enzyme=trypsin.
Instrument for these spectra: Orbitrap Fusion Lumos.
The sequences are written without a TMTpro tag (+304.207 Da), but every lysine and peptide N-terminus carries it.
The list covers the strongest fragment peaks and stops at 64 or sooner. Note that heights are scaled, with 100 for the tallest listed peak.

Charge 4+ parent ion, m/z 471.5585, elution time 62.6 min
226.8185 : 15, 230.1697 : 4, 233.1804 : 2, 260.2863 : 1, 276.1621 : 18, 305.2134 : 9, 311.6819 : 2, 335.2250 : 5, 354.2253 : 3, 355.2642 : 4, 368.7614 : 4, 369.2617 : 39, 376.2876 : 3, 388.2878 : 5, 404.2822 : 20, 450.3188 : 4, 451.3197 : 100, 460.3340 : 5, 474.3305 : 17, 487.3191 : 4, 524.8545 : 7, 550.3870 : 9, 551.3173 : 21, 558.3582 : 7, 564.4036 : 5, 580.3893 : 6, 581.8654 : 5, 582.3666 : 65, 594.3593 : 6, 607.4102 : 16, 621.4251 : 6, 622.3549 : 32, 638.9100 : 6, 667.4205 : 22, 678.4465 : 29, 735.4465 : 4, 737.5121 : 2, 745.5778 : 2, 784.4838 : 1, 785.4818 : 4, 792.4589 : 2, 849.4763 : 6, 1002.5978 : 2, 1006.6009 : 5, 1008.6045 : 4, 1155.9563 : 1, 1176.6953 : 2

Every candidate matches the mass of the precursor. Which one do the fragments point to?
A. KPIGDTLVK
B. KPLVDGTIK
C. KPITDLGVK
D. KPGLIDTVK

C (KPITDLGVK). Ion matches (b and y): 6 for A, 5 for B, 10 for C and 5 for D.

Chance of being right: 99%
Annotation: 451.3197 [y1 +K], 550.3870 [y2 +V], 607.4102 [y3 +G], 737.5121 [b1 +K], 369.2617 [b1^2], 474.3305 [b3^2 +PI], 524.8545 [b4^2 +T], 582.3666 [b5^2 +D], 638.9100 [b6^2 +L], 667.4205 [b7^2 +G], 305.2134 [intact tag]
Looks chimeric with: VM[Oxidation]AIGGLK (3+, m/z 471.63): 551.3173 [b2], 564.4036 [y2], 621.4251 [y3], 622.3549 [b3], 678.4465 [y4], 792.4589 [b5], 849.4763 [b6]